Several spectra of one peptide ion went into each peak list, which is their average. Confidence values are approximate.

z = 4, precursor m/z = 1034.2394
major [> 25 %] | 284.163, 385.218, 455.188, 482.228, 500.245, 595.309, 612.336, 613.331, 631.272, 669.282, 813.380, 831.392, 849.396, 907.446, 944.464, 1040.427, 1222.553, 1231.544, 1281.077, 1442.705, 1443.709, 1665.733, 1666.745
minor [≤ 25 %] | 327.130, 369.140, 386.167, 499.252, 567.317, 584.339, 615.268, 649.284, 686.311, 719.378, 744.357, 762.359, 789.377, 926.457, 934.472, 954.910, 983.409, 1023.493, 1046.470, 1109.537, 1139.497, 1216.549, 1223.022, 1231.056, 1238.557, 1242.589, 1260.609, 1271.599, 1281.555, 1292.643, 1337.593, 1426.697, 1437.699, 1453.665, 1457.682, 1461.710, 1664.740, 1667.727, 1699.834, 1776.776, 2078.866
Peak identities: 284.163 [y2]; 385.218 [y3]; 500.245 [y4]; 615.268 [y5]; 686.311 [y6]; 983.409 [y8]; 1040.427 [y9]; 1139.497 [y10]; 1238.557 [y11]; 1453.665 [y13]; 1665.733 [y15]; 954.910 [y17(2+)]; 1231.544 [y22(2+)]; 1281.077 [y23(2+)]; 1337.593 [y24(2+)]; 1437.699 [y26(2+)]; 612.336 [b6]; 1260.609 [b12]; 482.228 [y4-H2O]; 669.282 [y6-NH3]; 1776.776 [y16-NH3]; 1222.553 [y22-H2O(2+)]; 1223.022 [y22-NH3(2+)]; 595.309 [b6-NH3]; 907.446 [b9-H2O]; 1242.589 [b12-H2O]; 1442.705 [b14-H2O]; 1443.709 [b14-NH3]; 584.339 [a6]; 327.130 [PND internal]; 369.140 [HC[Carbamidomethyl]A internal]; 386.167 [NN[Deamidated]GV internal]; 455.188 [PNDQ internal]; 649.284 [PESSFT internal]; 613.331 [b6+i]; 1666.745 [y15+i]; 1667.727 [y15+2i]
Possible sequences:
#1 IINN[Deamidated]GVPESSFTLSIVPNDQVDQPDSQVVGHC[Carbamidomethyl]AN[Deamidated]DTHK	more likely than not
#2 IIN[Deamidated]NGVPESSFTLSIVPNDQVDQPDSQVVGHC[Carbamidomethyl]AN[Deamidated]DTHK	less likely
Same sequence; the site is what is uncertain.
Species: Escherichia coli

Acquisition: Sample source (organism): Escherichia coli. Ions fragmented via HCD.